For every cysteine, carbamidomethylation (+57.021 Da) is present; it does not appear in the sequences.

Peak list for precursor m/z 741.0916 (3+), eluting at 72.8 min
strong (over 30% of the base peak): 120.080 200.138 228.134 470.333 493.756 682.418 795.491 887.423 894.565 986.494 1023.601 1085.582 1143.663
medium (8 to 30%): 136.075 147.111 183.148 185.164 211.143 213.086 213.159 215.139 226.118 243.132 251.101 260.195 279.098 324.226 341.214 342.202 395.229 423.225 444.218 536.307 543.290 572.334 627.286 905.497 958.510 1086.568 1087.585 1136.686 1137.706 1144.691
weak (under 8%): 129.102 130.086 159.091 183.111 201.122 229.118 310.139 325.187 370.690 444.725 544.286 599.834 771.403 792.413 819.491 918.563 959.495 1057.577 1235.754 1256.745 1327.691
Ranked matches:
1) RGGSPGDLFVVIEVIPDPILK (99%)
PTMs: none | Formula: C103H169N25O29 | Theoretical neutral mass: 2220.2518 Da | Backbone bonds with an ion: 12 of 20
Peak identities: y1 at 147.111, y2 at 260.195, y4 at 470.333, y6 at 682.418, y7 at 795.491, y8 at 894.565, y9 at 1023.601, y10 at 1136.686, y11 at 1235.754, b7 at 627.286, b8(2+) at 370.690, b9 at 887.423, b9(2+) at 444.218, b10 at 986.494, b10(2+) at 493.756, b11 at 1085.582, b11(2+) at 543.290, b12(2+) at 599.834, b13 at 1327.691, y1-H2O at 129.102, y1-NH3 at 130.086, a10 at 958.510, a11 at 1057.577, IP-CO internal at 183.148, VI-CO internal at 185.164, DL-CO internal at 201.122, IP internal at 211.143, PD internal at 213.086, VI internal at 213.159, IE-CO internal at 215.139, DL internal at 229.118, IE internal at 243.132, PDP internal at 310.139, PIL internal at 324.226, VIE internal at 342.202, IPDP internal at 423.225, PDPIL internal at 536.307, immonium F at 120.080

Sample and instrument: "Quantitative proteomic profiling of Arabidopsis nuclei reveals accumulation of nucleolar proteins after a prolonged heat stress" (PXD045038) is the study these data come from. The sample originates from Arabidopsis thaliana. The sample: strain: Col-0; material: seedling nuclei; time: 15-day-old seedlings; medium: MS medium with 1% sucrose; extract: nuclear protein extract. The protease used was trypsin. Acquisition was done on Q Exactive Plus.